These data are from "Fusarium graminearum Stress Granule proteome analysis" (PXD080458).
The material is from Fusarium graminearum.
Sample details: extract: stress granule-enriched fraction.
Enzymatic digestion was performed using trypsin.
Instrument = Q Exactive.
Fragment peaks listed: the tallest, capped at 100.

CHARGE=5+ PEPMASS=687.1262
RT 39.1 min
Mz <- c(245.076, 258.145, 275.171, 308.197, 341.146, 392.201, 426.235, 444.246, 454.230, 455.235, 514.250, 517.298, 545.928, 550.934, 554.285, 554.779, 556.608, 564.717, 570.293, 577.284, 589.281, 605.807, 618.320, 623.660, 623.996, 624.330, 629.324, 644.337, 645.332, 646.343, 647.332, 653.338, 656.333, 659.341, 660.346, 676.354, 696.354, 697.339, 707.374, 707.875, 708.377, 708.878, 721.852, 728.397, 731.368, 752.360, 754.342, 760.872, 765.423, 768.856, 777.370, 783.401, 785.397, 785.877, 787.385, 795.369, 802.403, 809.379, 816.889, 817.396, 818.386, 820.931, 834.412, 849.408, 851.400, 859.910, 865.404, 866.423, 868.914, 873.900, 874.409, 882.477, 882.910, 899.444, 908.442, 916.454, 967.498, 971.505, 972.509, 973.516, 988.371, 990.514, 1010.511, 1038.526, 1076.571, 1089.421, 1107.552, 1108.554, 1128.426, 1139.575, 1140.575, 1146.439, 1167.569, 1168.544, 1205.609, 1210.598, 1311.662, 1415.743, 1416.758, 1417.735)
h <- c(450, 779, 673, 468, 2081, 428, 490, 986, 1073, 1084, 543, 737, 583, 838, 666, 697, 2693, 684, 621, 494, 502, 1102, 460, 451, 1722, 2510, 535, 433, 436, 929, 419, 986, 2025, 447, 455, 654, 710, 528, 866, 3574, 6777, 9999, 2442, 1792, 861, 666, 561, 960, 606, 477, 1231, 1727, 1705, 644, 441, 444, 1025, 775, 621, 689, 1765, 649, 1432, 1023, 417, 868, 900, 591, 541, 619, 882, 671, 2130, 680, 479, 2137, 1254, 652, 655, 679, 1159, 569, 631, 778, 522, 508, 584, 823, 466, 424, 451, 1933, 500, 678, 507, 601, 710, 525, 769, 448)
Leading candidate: KPLEDHEKVEWEDEPQMTAEQVHELEQK
Probability correct: 0.99
Mods: none
Elemental formula: C148H227N39O53S
Calculated mass: 3430.5987 Da
Intensity explained: 32%
Bonds covered: 18 of 27
Taxon: Gibberella zeae
Measured neutral mass: 3430.595 Da
What each peak is: 258.145: y2-NH3 | 275.171: y2 | 392.201: y6 2+ | 517.298: y4 | 545.928: b13 3+ | 556.608: y14 3+ | 570.293: y9 2+ | 605.807: y10 2+ | 629.324: y5-NH3 | 646.343: y5 | 647.332: y11-H2O 2+ | 656.333: y11 2+ | 696.354: b11 2+ | 721.852: y12 2+ | 752.360: b12-NH3 2+ | 760.872: b12 2+ | 777.370: y13-NH3 2+ | 783.401: y6 | 785.877: y13 2+ | 809.379: b13-H2O 2+ | 818.386: b13 2+ | 834.412: y14 2+ | 849.408: b7 | 873.900: b14-H2O 2+ | 874.409: b14-NH3 2+ | 882.477: y7 | 882.910: b14 2+ | 1010.511: y8 | 1076.571: b9 | 1139.575: y9 | 1140.575: y9 isotope | 1205.609: b10 | 1210.598: y10 | 1311.662: y11